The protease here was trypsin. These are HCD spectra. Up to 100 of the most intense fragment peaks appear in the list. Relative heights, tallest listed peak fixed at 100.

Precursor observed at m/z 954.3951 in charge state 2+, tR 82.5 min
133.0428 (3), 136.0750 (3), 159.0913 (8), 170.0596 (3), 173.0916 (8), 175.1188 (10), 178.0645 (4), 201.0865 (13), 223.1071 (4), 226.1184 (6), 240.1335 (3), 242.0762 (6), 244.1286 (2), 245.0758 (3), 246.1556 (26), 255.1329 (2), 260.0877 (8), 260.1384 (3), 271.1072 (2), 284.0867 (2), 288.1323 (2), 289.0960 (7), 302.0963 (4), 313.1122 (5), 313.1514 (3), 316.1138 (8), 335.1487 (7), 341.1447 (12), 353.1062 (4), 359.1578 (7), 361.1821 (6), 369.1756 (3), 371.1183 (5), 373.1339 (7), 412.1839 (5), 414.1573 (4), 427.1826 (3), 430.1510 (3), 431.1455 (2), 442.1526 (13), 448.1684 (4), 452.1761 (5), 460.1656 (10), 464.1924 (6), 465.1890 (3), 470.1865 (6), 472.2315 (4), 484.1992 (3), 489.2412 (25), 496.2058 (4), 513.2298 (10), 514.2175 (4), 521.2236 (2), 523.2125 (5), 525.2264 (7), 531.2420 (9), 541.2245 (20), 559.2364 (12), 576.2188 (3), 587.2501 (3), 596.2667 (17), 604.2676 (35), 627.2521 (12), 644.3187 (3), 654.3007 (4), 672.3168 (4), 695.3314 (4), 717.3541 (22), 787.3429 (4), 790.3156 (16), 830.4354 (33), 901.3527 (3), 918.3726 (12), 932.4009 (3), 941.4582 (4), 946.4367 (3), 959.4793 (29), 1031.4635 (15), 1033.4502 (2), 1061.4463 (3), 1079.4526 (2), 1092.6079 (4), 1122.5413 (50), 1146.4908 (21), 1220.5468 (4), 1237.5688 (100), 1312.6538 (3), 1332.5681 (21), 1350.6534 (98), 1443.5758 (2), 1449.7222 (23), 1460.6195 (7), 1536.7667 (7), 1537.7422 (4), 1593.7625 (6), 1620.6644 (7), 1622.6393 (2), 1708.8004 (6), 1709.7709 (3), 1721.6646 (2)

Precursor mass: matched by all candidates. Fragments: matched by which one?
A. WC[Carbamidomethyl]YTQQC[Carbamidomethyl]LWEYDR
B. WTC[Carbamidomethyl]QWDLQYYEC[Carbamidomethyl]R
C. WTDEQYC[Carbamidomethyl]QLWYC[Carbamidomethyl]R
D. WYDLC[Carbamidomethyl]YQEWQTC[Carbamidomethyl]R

WTC[Carbamidomethyl]QWDLQYYEC[Carbamidomethyl]R, listed as B. Matching b and y ions: 2 for A, 14 for B, 4 for C and 3 for D.

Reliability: high
Annotated peaks:
  1146.4908 y8
  1332.5681 y9
  790.3156 y5
  1031.4635 y7
  918.3726 y6
  627.2521 y4
  175.1188 y1
  159.0913 Imm-W
  335.1487 y2
  1620.6644 y11
  1460.6195 y10
  464.1924 y3
  448.1684 b3
  133.0428 Imm-C(cam)
  430.1510 b3-H2O
  901.3527 y6-NH3
  136.0750 Imm-Y
  576.2188 b4
  260.1384 a2
  1443.5758 y10-NH3
  288.1323 b2
Probably mixed in: AEDGSVIDYELIDQDAR, 2+, precursor 954.95. Ions: b2 201.0865, y2 246.1556, b3 316.1138, y3 361.1821, b4 373.1339, b5 460.1656, y4 489.2412, b6 559.2364, y5 604.2676, b7 672.3168, y6 717.3541, b8 787.3429, y7 830.4354, y8 959.4793, b10 1079.4526, y9 1122.5413, y10 1237.5688, y11 1350.6534, y12 1449.7222, y14 1593.7625, y15 1708.8004